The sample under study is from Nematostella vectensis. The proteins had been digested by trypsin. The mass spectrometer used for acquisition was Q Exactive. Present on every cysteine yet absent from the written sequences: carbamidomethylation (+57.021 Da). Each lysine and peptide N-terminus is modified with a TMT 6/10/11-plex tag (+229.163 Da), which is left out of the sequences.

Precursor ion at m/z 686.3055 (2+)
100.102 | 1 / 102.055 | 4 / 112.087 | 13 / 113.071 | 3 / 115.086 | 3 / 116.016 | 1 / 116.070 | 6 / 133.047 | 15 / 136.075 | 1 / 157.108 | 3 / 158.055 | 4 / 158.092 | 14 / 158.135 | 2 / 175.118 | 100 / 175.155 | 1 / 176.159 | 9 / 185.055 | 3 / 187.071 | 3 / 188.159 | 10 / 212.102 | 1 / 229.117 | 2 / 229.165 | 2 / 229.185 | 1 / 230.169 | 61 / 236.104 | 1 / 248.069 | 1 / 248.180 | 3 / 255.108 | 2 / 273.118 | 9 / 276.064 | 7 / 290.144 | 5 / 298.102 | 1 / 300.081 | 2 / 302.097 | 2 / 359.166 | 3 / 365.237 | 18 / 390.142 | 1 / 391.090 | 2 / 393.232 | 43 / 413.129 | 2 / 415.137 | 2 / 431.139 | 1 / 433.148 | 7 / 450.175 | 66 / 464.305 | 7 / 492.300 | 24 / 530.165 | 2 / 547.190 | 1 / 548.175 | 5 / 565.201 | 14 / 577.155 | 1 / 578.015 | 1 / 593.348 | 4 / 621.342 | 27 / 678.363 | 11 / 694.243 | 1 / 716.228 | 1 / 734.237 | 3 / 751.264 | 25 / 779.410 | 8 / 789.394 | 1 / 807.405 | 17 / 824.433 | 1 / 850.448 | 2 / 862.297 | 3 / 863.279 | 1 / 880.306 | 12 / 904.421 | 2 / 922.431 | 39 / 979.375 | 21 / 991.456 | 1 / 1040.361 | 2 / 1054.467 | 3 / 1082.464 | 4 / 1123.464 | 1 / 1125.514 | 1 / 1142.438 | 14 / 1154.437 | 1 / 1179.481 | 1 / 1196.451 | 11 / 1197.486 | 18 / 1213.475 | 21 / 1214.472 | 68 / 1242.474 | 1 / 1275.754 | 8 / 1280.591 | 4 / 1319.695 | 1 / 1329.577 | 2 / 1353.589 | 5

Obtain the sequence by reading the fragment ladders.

For precursor m/z 686.3055 and charge 2+: neutral mass 1370.596 Da.

In the y series, reading runs from the C-terminus and begins at water plus a proton (19.018):
y1 175.118: +156.100 = R
y2 290.144: +115.026 = D
y3 450.175: +160.031 = C(+57.02)
y4 565.201: +115.026 = D
y5 694.243: +129.042 = E
y6 751.264: +57.021 = G
y7 880.306: +129.042 = E
y8 979.375: +99.069 = V
From the last y ion to the intact peptide (MH+): 392.23 = Y with the terminal +229.16

b series (read from the N-terminus; start 1.007, a proton):
b1 393.232: +392.225 = Y with the terminal +229.16
b2 492.300: +99.068 = V
b3 621.342: +129.042 = E
b4 678.363: +57.021 = G
b5 807.405: +129.042 = E
b6 922.431: +115.026 = D
b7 1082.464: +160.033 = C(+57.02)
b8 1197.486: +115.022 = D
From the final b ion to the whole peptide (MH+ minus water): 156.11 = R

The peptide matched here is YVEGEDCDR; its mass is calculated as 1370.598 Da.

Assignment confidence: almost certain, 99%
Matched peaks: 175.118 y1, 290.144 y2, 450.175 y3, 565.201 y4, 694.243 y5, 751.264 y6, 880.306 y7, 979.375 y8, 393.232 b1, 492.300 b2, 621.342 b3, 678.363 b4, 807.405 b5, 922.431 b6, 1082.464 b7, 1197.486 b8, 157.108 y1-H2O, 158.092 y1-NH3, 273.118 y2-NH3, 433.148 y3-NH3, 547.190 y4-H2O, 548.175 y4-NH3, 734.237 y6-NH3, 862.297 y7-H2O, 863.279 y7-NH3, 789.394 b5-H2O, 904.421 b6-H2O, 1179.481 b8-H2O, 365.237 a1, 464.305 a2, 593.348 a3, 779.410 a5, 1054.467 a7, 187.071 int. EG, 229.117 int. VE, 248.069 int. DC-CO, 276.064 int. DC, 302.097 int. GED, 391.090 int. DCD, 431.139 int. EGED, 102.055 imm. E, 112.087 imm. R-NH3, 136.075 imm. Y, 230.169 cleaved tag